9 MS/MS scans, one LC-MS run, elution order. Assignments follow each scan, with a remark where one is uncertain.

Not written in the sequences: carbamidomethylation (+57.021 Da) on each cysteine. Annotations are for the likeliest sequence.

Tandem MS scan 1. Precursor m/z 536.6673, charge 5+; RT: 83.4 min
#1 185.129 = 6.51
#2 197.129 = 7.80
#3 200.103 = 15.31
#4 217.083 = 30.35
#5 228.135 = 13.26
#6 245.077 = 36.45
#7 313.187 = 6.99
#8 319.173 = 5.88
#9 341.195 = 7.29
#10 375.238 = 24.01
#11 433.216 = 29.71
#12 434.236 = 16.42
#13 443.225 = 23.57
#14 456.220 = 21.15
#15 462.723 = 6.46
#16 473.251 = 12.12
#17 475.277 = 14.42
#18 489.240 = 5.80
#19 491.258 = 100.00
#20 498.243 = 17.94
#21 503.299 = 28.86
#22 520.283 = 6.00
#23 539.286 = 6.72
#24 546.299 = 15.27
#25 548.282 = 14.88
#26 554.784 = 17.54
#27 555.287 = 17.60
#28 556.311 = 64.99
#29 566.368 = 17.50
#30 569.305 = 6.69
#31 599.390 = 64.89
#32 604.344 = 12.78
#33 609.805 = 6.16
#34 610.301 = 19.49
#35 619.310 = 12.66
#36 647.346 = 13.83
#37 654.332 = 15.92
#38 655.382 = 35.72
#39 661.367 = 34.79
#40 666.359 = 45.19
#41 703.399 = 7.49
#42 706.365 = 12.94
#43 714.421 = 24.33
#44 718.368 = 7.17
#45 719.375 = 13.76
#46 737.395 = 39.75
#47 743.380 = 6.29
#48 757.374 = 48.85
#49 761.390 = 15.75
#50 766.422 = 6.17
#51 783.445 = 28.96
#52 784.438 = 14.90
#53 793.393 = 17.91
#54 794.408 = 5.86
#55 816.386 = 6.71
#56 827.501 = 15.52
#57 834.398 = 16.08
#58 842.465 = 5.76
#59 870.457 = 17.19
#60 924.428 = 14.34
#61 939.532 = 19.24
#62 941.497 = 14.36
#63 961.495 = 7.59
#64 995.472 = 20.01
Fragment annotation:
AQL internal	313.19
y3	341.20
b4	443.23
y4	456.22
y8++	462.72
y9-H2O++	489.24
y9++	498.24
b5-NH3	539.29
y10++	554.78
y10++ M+1	555.29
b5	556.31
y5	569.31
y11-H2O++	609.81
y11-NH3++	610.30
y12++	654.33
b6	655.38
y6	706.37
y13++	718.37
b7-NH3	766.42
b7	783.45
y7	793.39
b16-NH3++	834.40
y8	924.43
y9	995.47
Candidate: KENALVQMADGSQAQLAMSHLN(deam)GHK
Confidence: near certain, 98%
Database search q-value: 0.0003
From protein: Polypyrimidine tract-binding protein 1 (Ptbp1, P17225)
Order taken from the database: K1-A4, M8-S12, A14-Q15, G23-K25

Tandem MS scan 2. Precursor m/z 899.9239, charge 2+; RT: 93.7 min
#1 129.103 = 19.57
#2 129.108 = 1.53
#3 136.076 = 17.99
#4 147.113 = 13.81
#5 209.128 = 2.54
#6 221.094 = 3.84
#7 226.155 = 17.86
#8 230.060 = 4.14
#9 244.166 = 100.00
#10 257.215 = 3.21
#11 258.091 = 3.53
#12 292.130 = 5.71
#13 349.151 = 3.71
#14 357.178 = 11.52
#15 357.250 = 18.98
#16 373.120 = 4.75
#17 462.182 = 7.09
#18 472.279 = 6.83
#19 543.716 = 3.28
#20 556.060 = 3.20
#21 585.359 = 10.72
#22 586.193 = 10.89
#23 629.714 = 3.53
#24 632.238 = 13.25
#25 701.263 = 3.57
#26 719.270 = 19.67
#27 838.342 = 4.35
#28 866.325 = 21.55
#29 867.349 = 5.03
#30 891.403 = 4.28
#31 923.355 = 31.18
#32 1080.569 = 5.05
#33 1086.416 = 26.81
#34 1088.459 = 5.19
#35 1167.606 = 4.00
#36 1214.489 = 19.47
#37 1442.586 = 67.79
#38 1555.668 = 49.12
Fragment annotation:
y1-H2O	129.10
Imm-Y	136.08
y1	147.11
GY internal	221.09
y2-H2O	226.16
y2	244.17
b2-H2O	258.09
YQ internal	292.13
GYQ internal	349.15
QLD internal	357.18
y3	357.25
b3	373.12
y4	472.28
y5	585.36
b6	632.24
b7-H2O	701.26
b7	719.27
a8	838.34
b8	866.33
parent-NH3++	891.40
b9	923.36
y9	1080.57
b10	1086.42
y10	1167.61
b11	1214.49
b13	1442.59
b14	1555.67
Candidate: M(ox)QD(-h2o)TSASFGYQLDLPK
Confidence: likely, 65%
Also possible: M(ox)QDT(-h2o)SASFGYQLDLPK [long shot, 10%]; M(ox)QDTS(-h2o)ASFGYQLDLPK [long shot, 10%]; something else [long shot, 15%]
Localization is not certain.

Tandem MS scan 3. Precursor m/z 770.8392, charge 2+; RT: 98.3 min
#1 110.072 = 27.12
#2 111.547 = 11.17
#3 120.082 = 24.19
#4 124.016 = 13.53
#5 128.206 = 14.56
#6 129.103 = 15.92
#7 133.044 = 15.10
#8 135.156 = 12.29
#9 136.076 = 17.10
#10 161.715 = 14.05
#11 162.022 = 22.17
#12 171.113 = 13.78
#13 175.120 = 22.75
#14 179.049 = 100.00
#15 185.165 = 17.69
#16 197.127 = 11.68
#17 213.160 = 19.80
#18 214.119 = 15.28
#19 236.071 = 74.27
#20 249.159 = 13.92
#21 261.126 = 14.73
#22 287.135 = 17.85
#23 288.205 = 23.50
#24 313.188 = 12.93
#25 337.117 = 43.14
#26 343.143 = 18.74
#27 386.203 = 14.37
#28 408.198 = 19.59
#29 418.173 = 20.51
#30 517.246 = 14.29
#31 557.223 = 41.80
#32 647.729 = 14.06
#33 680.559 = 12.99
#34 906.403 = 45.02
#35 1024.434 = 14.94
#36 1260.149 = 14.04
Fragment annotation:
Imm-C(cam)	133.04
y1	179.05
y2	236.07
SAQ internal	287.14
y3	337.12
PMN internal	343.14
SAQV internal	386.20
b4	418.17
b5	517.25
y9	1024.43
Candidate: MSAQVPMNMTITGC
Confidence: very likely, 90%
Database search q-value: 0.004
Order taken from the database: M1-Q4, P6-I11

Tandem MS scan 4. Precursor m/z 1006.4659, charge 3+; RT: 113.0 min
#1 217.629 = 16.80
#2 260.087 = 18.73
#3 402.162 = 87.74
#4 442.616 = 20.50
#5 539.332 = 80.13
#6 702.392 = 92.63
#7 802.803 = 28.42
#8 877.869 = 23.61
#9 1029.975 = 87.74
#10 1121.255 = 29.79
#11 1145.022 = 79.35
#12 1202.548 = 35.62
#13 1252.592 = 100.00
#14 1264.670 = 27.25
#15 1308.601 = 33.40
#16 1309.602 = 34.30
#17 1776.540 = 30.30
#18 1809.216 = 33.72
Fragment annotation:
b3	260.09
b5	402.16
y5	539.33
y6	702.39
y18++	1029.98
y20++	1145.02
y21++	1202.55
y23++	1308.60
Candidate: SGDAAIVDMVPGKPMCVESFSDYPPLGR and a sodium ion in place of a proton (+21.982 Da), position not fixed by the fragments
Confidence: toss-up, 40%
Also possible: something else [toss-up, 60%]

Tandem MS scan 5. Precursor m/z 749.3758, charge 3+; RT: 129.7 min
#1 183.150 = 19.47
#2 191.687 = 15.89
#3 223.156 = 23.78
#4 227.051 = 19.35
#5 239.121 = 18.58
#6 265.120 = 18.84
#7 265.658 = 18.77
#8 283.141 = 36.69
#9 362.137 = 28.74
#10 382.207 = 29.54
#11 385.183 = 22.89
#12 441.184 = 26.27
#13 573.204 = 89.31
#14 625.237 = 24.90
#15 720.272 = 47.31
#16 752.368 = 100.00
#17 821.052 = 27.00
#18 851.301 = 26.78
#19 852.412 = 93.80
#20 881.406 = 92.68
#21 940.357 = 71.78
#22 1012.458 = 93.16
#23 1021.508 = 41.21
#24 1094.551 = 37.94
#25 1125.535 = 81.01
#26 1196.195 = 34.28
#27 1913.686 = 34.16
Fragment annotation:
a2	265.12
PGQ internal	283.14
b3-H2O	362.14
PGQV internal	382.21
y7	752.37
y8	881.41
y9	1012.46
b9	1021.51
y10	1125.54
Candidate: EYSLFPGQVVIMEGFNTTGR as its M+1 isotope
Confidence: very likely, 90%
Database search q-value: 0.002
From protein: DNA polymerase alpha subunit B (Pola2, P33611)
Order taken from the database: E1-V9, G14-R20

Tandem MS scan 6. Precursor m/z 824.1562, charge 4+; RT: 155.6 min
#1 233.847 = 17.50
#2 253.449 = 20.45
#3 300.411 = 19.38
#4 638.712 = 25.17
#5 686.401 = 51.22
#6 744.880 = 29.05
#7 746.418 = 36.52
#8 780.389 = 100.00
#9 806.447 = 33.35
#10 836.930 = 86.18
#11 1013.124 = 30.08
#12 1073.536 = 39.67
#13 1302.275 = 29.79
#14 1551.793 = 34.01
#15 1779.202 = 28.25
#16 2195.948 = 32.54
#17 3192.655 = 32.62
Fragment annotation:
y13++	744.88
y14++	780.39
y15++	836.93
y19++	1073.54
Candidate: ASTLDEIADMVLDNMIASGQLDDSIRENVR as its M+2 isotope
Confidence: toss-up, 60%
Also possible: something else [toss-up, 40%]

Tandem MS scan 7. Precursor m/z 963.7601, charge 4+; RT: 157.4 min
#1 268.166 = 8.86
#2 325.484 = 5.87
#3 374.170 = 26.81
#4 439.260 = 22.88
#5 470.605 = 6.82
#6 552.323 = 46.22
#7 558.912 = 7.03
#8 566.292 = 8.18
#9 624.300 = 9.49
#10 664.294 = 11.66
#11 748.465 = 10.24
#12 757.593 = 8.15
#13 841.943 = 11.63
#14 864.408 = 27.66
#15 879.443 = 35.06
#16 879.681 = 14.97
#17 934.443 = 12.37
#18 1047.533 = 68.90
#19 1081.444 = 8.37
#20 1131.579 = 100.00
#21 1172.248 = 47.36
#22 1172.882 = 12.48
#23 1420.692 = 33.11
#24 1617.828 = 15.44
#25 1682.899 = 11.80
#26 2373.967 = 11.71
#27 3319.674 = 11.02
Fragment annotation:
IPG internal	268.17
PFE internal	374.17
y10++	566.29
y5	664.29
y16++	841.94
y7	864.41
b8	934.44
b9	1047.53
y10	1131.58
b12	1420.69
y16	1682.90
Candidate: FGIRDDMVLPFEPVPVLEIPGIGNLPAVTVCDELK as its M+2 isotope
Confidence: toss-up, 50%
Also possible: FGIRDDMVLPFEPVPVLEIPGIGN(deam)LPAVTVCDELK as its M+1 isotope [long shot, 10%]; something else [toss-up, 40%]
A deamidated peptide is hard to tell from a heavier isotope of the unmodified one.

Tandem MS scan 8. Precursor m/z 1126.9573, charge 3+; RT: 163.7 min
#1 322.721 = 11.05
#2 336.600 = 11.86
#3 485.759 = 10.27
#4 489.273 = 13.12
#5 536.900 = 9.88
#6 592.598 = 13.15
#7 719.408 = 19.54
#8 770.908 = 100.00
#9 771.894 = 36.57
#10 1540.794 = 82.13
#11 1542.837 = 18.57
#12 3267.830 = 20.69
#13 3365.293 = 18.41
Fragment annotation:
y5	489.27
y15++	770.91
y15	1540.79
Candidate: LGLAEQSVLAALAQAVSLTPPGQEFPTVVVDAGK as its M+2 isotope
Confidence: toss-up, 55%
Also possible: something else [toss-up, 45%]

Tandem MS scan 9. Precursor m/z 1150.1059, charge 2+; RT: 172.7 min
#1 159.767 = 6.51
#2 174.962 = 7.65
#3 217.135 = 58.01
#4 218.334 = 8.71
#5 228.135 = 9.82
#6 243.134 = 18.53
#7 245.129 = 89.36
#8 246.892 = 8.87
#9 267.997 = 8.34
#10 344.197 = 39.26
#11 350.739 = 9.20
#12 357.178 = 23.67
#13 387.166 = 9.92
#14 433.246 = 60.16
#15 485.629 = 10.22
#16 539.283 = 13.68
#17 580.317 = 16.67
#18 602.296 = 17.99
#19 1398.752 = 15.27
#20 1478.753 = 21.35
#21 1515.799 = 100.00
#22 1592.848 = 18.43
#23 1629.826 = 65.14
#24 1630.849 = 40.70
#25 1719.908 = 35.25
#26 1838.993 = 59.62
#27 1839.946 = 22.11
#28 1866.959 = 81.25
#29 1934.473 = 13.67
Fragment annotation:
FP-CO internal	217.14
NL internal	228.14
b2	243.13
FP internal	245.13
PFV internal	344.20
b3	357.18
y4	433.25
b5-H2O	539.28
y5	580.32
b13	1478.75
y13	1515.80
y14	1629.83
b15	1719.91
b16	1866.96
Candidate: LENLSLNPYEGLLLQFPFVA, carrying a sodium ion in place of a proton (+21.982 Da) at an undetermined site
Confidence: toss-up, 40%
Also possible: something else [toss-up, 60%]

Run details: Sample origin: Mus musculus. The sample: strain: A20; tumor type: B cell lymphoma; extract: membrane-enriched fraction. Digestion of the proteins employed trypsin. Instrument = Q Exactive; fragmentation = HCD.